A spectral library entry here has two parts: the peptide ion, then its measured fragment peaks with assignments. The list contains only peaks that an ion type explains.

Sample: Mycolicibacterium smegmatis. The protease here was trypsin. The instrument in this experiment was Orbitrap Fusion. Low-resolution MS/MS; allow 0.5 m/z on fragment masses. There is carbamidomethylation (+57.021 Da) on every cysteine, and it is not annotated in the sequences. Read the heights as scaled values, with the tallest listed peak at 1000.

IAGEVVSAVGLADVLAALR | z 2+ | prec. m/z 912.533
| 185.19 | 319 | = b2,
| 242.20 | 188 | = b3,
| 371.24 | 401 | = b4,
| 442.30 | 350 | = a5,
| 470.31 | 334 | = b5,
| 540.44 | 216 | = y11-H2O²⁺,
| 541.42 | 574 | = a6,
| 543.41 | 182 | = y5,
| 642.51 | 329 | = y6,
| 828.62 | 357 | = y8,
| 941.70 | 175 | = y9,
| 998.68 | 1000 | = y10,
| 999.64 | 570 | = y10+i,
| 1097.74 | 532 | = y11,
| 1098.68 | 326 | = y11+i,
| 1168.80 | 274 | = y12,
| 1255.77 | 726 | = y13,
| 1256.78 | 548 | = y13+i,
| 1354.84 | 435 | = y14,
| 1355.84 | 328 | = y14+i
Estimated confidence: confident, 99%

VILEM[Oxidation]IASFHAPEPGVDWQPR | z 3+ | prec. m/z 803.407
| 159.08 | 137 | = imm W,
| 175.18 | 275 | = y1,
| 185.23 | 1000 | = a2,
| 213.15 | 523 | = b2,
| 272.20 | 243 | = y2,
| 326.15 | 171 | = b3,
| 586.30 | 376 | = y4,
| 694.84 | 141 | = y12²⁺,
| 701.33 | 128 | = y5,
| 857.45 | 123 | = y7,
| 954.51 | 403 | = y8,
| 955.58 | 255 | = y8+i,
| 977.60 | 181 | = y17²⁺,
| 1098.80 | 146 | = y19²⁺,
| 1180.55 | 795 | = y10,
| 1181.64 | 442 | = y10+i,
| 1251.70 | 157 | = y11
Estimated confidence: confident, 99%